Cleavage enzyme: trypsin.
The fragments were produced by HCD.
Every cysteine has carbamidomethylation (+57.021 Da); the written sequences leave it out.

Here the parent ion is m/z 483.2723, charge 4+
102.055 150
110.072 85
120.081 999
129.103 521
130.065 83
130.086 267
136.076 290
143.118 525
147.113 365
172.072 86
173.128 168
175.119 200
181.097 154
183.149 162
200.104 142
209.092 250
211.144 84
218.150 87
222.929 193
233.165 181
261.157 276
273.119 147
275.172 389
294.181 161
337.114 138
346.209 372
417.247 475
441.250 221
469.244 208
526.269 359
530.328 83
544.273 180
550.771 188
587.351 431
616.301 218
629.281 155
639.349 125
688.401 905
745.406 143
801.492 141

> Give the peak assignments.
102.055 = a1 | 120.081 = F immonium | 129.103 = y1-H2O | 130.086 = y1-NH3 | 147.113 = y1 | 172.072 = internal GN | 183.149 = internal PL-CO | 200.104 = internal AAG | 209.092 = b2-H2O | 211.144 = internal PL | 218.150 = y2 | 273.119 = internal TGN | 275.172 = y3 | 294.181 = y7 2+ | 346.209 = y4 | 417.247 = y5 | 469.244 = b4-H2O | 526.269 = b5-H2O | 530.328 = y6 | 544.273 = b5 | 587.351 = y7 | 639.349 = b6-H2O | 688.401 = y8 | 801.492 = y9

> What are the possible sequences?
{"EPLFGISTGNLITGLAAGAK": "firm"}